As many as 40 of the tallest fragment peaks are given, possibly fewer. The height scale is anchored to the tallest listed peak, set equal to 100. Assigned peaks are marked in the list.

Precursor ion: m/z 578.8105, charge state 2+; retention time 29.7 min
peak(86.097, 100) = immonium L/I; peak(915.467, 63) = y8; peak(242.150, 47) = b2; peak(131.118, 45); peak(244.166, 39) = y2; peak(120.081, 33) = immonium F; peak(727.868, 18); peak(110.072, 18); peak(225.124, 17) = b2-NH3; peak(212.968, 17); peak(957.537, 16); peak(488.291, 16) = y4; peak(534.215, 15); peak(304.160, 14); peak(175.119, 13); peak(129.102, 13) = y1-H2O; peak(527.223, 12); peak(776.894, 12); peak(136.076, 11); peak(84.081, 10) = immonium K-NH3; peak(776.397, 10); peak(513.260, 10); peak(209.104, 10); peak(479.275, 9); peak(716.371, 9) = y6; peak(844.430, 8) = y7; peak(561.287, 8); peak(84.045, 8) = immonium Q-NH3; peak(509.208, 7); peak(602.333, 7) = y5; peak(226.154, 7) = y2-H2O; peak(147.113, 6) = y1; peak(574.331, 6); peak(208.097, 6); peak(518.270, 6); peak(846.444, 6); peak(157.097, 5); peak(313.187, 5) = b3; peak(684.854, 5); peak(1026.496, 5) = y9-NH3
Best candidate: LQAQNNPFPK
Conf.: secure
Lower-ranked matches: none found
Modified residues: none; Formula: C52H81N15O15; Intensity explained: 58%; Bond coverage: 7 of 9; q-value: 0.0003; Neutral mass: 1155.606 Da

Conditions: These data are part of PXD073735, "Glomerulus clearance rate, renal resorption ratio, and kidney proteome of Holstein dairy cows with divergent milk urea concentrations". Organism(s): Bos taurus. The sample: strain: German Holstein; material: kidney cortex and medulla; medium: total mixed ration, 15% crude protein. The peptides come from proteins digested with trypsin. For these measurements the instrument was Q Exactive HF.